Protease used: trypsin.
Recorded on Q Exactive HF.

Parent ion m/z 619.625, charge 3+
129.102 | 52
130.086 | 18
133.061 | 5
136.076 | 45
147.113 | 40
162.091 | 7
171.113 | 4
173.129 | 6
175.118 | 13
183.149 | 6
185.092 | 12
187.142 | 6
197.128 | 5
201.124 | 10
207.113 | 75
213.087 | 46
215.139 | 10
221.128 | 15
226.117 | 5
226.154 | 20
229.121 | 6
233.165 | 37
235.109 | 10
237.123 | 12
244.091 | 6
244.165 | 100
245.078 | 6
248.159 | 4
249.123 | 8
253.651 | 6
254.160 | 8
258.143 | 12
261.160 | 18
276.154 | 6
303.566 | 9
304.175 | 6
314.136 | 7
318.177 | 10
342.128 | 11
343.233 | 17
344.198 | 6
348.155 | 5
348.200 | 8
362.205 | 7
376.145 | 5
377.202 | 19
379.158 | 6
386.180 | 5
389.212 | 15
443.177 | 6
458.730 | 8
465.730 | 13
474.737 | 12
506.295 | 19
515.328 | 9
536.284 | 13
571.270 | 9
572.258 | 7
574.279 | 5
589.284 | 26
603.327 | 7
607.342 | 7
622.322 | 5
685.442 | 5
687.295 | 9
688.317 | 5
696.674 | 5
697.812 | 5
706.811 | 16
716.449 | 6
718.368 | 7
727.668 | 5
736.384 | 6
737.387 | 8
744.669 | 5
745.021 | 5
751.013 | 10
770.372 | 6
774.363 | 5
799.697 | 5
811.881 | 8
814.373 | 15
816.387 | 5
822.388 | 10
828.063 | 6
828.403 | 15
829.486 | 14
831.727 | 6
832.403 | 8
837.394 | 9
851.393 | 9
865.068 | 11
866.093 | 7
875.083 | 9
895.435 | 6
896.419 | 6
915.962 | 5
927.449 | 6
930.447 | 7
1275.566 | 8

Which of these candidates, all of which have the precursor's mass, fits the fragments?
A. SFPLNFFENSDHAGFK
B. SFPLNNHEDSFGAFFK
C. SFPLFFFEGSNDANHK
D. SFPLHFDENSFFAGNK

Best fit: D

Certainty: 99%
Peak assignments:
mz,ion
207.113,a2
129.102,y1-H2O
147.113,y1
261.160,y2
130.086,y1-NH3
706.811,y12(2+)
389.212,y4
536.284,y5
318.177,y3
235.109,b2
811.881,y14(2+)
348.200,internal-PLH
1275.566,y11
770.372,y7
697.812,y12-H2O(2+)